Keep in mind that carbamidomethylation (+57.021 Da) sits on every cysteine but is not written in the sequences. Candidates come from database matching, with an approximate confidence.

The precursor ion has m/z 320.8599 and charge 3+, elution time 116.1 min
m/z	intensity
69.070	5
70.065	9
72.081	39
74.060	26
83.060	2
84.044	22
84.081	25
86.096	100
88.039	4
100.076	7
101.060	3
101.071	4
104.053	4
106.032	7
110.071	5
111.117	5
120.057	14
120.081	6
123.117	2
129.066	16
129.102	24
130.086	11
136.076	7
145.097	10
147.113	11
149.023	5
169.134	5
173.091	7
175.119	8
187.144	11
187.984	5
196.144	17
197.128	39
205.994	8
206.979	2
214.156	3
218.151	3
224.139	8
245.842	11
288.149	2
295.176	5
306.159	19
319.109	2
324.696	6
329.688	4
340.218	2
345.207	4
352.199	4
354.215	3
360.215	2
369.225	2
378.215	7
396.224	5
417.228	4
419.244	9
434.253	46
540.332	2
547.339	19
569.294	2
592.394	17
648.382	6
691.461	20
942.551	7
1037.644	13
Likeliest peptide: QIATIMRK
Confidence: almost certain
Elemental formula: C41H77N13O11S | Monoisotopic mass: 959.5586 Da | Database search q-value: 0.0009 | Observed mass: 959.558 Da
Assignments: 74.060 is y1++; 84.044 is Imm-Q-NH3; 84.081 is Imm-K-NH3; 86.096 is Imm-L/I; 101.071 is a1+; 104.053 is Imm-M; 129.102 is y1-H2O+; 130.086 is y1-NH3+; 147.113 is y1+; 214.156 is a2+; 224.139 is b2-H2O+; 295.176 is b3-H2O+; 324.696 is y5++; 360.215 is y6++; 396.224 is b4-H2O+; 417.228 is y3-NH3+; 434.253 is y3+; 547.339 is y4+; 648.382 is y5+

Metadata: Sample details: organism: Helicobacter pylori. Digest: trypsin.